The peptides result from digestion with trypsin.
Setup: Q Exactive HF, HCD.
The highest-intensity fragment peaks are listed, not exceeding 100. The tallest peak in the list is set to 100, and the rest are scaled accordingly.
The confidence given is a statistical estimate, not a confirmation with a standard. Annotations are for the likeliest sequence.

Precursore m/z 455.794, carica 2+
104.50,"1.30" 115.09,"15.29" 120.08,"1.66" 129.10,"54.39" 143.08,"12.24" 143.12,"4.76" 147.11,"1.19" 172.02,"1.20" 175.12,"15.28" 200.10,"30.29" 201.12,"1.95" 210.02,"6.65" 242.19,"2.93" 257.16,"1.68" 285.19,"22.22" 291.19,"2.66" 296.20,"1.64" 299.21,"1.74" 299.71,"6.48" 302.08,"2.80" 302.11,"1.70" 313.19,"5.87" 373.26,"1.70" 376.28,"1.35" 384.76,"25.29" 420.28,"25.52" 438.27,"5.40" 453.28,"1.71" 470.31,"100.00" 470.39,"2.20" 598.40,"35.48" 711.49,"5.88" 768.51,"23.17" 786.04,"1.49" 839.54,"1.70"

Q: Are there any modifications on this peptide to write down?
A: No reportable modification.

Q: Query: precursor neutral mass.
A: Computed: 909.573 Da. Method: (m/z − 1.00728) × 2.

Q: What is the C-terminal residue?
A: Arginine, symbol R.

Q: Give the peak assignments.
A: y1 +R 175.12, y3 +VV 373.26, y4 +P 470.31, y5 +K 598.40, y5++ 299.71, y6 +L 711.49, y7 +G 768.51, y7++ 384.76, y8 +A 839.54, y8++ 420.28, b2 +AA 143.08, b3 +G 200.10, b4 +L 313.19, y2-NH3 257.16, y4-NH3 453.28, y5-NH3++ 291.19, a2 115.09, a4 285.19, internal-LK 242.19, internal-PVV 296.20, internal-GLK 299.21

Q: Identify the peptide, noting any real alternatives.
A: AAGLKPVVR
Probability correct: 99%